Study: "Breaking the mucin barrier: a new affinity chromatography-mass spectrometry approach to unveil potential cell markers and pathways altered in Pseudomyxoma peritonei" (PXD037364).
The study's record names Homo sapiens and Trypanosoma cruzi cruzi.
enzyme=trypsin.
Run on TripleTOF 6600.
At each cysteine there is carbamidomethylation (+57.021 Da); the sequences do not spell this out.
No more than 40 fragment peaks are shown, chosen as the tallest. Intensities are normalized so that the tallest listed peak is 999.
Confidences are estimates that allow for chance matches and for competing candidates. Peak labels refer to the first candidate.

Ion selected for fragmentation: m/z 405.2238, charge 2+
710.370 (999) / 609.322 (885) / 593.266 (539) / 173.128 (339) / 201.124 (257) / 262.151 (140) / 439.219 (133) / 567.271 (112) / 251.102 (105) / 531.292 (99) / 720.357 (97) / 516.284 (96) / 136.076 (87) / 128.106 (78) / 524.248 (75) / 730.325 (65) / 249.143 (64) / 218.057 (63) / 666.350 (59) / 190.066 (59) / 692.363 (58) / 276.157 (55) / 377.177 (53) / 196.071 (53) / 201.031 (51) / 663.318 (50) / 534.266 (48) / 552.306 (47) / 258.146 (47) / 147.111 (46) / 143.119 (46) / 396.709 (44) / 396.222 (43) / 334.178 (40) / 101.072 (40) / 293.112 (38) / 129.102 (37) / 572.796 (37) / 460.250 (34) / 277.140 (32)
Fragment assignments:
- y1 +K, 147.111
- y2 +E, 276.157
- y3 +Y, 439.219
- y4 +L, 552.306
- y5 +G, 609.322
- y6 +T, 710.370
- b2 +VT, 201.124
- b3 +G, 258.146
- y1-H2O, 129.102
- y6-H2O, 692.363
- b5-H2O, 516.284
- a2, 173.128
- precursor-H2O 2+, 396.222
- precursor-NH3 2+, 396.709
- internal YE, 293.112
- internal GLY, 334.178
- immonium Y, 136.076
Possible identities:
1. VTGLYEK [0.99]
Modifications: none | Calculated monoisotopic mass: 808.4331 Da | Error: -0.0 ppm | Intensity explained: 62%